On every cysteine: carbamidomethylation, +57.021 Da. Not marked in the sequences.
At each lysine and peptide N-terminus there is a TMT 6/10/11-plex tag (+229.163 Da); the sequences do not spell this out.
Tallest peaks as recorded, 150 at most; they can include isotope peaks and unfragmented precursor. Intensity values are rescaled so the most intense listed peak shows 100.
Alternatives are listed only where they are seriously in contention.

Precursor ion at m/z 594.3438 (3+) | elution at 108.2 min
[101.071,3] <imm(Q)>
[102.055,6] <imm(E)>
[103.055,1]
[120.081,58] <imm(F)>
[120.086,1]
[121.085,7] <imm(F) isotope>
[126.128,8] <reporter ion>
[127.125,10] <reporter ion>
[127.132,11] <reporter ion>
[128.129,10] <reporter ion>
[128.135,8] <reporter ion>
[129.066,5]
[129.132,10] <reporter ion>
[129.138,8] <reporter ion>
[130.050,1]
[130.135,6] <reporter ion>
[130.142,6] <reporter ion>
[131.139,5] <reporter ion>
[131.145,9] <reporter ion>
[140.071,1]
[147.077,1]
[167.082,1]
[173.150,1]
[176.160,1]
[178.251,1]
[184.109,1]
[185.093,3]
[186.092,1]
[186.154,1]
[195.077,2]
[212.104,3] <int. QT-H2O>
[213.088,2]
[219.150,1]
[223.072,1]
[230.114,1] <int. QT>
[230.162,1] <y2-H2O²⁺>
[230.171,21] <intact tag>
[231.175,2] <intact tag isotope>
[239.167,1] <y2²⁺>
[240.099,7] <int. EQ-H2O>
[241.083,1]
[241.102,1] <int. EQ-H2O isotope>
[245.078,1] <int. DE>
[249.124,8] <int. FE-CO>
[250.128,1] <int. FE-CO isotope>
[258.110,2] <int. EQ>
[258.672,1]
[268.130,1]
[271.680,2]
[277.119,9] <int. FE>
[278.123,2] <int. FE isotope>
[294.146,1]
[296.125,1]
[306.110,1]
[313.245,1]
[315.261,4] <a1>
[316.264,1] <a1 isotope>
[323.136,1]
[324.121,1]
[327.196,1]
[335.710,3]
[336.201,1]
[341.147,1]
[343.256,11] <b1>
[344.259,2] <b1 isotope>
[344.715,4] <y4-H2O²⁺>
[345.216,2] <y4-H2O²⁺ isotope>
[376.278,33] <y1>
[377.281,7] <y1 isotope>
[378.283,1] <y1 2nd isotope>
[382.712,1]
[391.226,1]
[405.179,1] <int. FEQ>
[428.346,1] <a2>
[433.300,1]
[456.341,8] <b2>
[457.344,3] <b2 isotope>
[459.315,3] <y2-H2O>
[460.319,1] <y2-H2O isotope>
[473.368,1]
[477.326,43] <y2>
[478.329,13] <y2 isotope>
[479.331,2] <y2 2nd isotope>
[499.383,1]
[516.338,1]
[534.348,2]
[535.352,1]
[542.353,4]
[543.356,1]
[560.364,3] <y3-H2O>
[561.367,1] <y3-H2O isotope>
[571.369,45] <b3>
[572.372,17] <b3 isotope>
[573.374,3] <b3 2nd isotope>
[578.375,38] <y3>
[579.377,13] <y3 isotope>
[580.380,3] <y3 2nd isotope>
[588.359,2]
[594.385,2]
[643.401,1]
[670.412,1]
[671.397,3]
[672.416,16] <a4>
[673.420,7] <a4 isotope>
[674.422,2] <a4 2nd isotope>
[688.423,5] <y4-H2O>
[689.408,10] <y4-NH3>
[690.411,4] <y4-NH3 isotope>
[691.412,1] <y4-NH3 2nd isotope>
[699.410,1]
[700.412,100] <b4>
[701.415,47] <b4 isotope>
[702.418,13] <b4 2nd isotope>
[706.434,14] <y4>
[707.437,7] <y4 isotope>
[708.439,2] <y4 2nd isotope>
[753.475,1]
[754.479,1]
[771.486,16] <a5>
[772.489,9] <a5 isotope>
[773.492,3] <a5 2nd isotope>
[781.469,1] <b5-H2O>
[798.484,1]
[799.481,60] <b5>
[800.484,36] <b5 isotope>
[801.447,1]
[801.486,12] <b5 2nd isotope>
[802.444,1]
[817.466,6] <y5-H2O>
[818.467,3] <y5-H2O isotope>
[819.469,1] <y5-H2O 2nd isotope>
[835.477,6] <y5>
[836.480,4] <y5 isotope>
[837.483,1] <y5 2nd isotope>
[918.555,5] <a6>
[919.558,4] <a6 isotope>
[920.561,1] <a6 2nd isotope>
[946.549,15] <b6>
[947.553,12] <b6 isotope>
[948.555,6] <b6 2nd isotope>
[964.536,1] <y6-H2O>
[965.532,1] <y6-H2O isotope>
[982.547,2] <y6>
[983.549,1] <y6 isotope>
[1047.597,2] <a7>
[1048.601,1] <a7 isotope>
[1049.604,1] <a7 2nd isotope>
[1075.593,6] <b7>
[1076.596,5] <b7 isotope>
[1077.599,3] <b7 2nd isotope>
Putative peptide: LLDEVFEQTTK (very strong)
Mods: only the fixed ones | Chemical formula: C75[13C]8H135N15[15N]2O25 | Calculated mass: 1780.0024 Da | Explained intensity: 93% | Bonds covered: 10 of 10 | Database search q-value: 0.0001 | From protein: AAA ATPase (Dhaf_0648, B8FVS7) | Protein positions: 329-339

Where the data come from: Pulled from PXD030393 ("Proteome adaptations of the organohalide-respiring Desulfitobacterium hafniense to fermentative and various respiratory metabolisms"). The sample was sourced from Desulfitobacterium hafniense DCB-2. Sample conditions: strain: DCB-2; material: cells; extract: OFF-Gel peptide fraction; fraction: 01. The protease here was trypsin. MS instrument: Orbitrap Fusion Lumos | fragmentation: HCD.